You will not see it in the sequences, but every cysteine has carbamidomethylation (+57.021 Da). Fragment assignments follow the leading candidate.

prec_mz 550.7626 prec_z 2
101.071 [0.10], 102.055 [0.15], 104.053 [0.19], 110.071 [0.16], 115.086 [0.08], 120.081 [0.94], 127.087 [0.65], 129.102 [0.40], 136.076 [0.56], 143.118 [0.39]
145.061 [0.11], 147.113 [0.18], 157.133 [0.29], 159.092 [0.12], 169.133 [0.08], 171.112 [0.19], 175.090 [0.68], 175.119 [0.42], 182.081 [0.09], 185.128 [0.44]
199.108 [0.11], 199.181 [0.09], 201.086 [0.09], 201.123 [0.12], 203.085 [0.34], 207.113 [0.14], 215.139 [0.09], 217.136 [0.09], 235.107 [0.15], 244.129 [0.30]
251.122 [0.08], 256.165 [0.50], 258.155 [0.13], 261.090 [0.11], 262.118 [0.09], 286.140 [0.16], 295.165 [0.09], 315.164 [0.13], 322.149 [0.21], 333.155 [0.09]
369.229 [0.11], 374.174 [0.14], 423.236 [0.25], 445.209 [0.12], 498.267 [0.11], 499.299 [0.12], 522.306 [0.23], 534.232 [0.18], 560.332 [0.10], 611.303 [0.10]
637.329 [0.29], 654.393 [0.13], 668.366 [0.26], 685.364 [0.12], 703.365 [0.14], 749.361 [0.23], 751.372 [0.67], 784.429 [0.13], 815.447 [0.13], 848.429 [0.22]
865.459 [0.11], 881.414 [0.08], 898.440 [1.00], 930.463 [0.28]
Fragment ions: 898.44 y7, 120.08 imm(F), 175.09 a2, 751.37 y6, 175.12 y1, 203.09 b2, 637.33 y5, 423.24 y3, 522.31 y4, 104.05 imm(M), 881.41 y7-NH3
First choice: AMFNDVTFR [very high]
Mods: none | Chemical formula: C49H73N13O14S | Calculated monoisotopic mass: 1099.5121 Da | Mass error: -1.3 ppm | Intensity explained: 35% | Protein's organism: Rhizobium johnstonii | Neutral mass: 1099.511 Da
Another precursor seems to contribute: SGVALMEIVSKPDM[Oxidation]R (3+), giving 145.06 b2, 244.13 b3, 315.16 b4, 534.23 y4, 749.36 y6, 848.43 y7

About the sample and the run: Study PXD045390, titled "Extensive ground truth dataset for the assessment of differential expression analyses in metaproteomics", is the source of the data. The protease used was trypsin. Instrument and fragmentation method: Orbitrap Exploris 480, HCD.